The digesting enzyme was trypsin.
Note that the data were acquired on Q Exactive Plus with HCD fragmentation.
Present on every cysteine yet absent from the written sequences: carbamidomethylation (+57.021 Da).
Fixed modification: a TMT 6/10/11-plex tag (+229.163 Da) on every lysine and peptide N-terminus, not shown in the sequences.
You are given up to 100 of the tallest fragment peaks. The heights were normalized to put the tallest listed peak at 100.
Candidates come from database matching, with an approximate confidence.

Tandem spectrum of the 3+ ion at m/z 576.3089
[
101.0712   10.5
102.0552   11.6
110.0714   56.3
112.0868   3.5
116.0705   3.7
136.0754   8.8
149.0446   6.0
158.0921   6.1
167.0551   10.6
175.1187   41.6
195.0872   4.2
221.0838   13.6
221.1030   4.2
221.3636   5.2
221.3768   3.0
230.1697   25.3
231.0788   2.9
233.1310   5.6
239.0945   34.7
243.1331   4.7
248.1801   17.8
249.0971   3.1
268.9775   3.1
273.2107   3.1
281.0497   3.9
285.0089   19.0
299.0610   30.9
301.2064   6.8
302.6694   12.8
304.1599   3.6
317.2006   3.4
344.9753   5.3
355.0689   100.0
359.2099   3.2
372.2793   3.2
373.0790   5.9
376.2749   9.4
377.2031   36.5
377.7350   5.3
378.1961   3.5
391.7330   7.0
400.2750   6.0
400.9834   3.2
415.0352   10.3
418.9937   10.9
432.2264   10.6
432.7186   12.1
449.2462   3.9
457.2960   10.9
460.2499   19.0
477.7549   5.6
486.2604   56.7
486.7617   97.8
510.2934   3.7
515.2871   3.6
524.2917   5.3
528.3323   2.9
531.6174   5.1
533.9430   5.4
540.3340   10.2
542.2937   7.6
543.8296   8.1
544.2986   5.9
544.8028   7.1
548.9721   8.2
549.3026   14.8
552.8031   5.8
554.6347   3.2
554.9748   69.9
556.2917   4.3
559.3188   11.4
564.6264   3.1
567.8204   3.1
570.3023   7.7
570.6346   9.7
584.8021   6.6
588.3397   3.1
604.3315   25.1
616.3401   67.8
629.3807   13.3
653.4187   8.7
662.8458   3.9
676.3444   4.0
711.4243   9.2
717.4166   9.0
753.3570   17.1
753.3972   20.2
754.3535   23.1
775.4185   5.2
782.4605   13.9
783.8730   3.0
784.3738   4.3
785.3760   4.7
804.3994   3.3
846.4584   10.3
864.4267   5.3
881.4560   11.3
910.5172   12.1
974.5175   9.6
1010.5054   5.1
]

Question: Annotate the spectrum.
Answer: Imm-Q at 101.0712, Imm-E at 102.0552, Imm-H at 110.0714, Imm-R-NH3 at 112.0868, y1-NH3 at 158.0921, y1 at 175.1187, intact tag at 230.1697, a1 at 273.2107, b1 at 301.2064, y2 at 304.1599, a2 at 372.2793, y7++ at 377.2031, b2 at 400.2750, y8-H2O++ at 432.2264, y8-NH3++ at 432.7186, b3 at 457.2960, y4 at 460.2499, b4-CH4SO at 540.3340, y5-NH3 at 542.2937, precursor-CH4SO+++ at 554.9748, b8++ at 556.2917, y5 at 559.3188, precursor-H2O+++ at 570.3023, precursor-NH3+++ at 570.6346, b9++ at 584.8021, b4 at 604.3315, y6 at 616.3401, b5-CH4SO at 653.4187, b11++ at 662.8458, b5 at 717.4166, y7 at 753.3972, b6-CH4SO at 782.4605, b6 at 846.4584, y8-NH3 at 864.4267, y8 at 881.4560, b7-CH4SO at 910.5172, b7 at 974.5175, y9 at 1010.5054

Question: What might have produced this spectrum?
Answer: AVGM(+15.99)LEQHGVGVER
Conf.: very strong
Other contenders: none close

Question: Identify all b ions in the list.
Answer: b1, b2, b3, b4, b5, b6, b7, b8, b9 and b11.

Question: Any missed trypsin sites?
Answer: The peptide contains none.

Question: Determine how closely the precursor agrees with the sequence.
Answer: m/z (calc) = 576.3084; error = +0.8 ppm.

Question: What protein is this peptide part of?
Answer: Universal stress protein (DQK91_17600, A0A6P1ZC84), residues 206 to 219.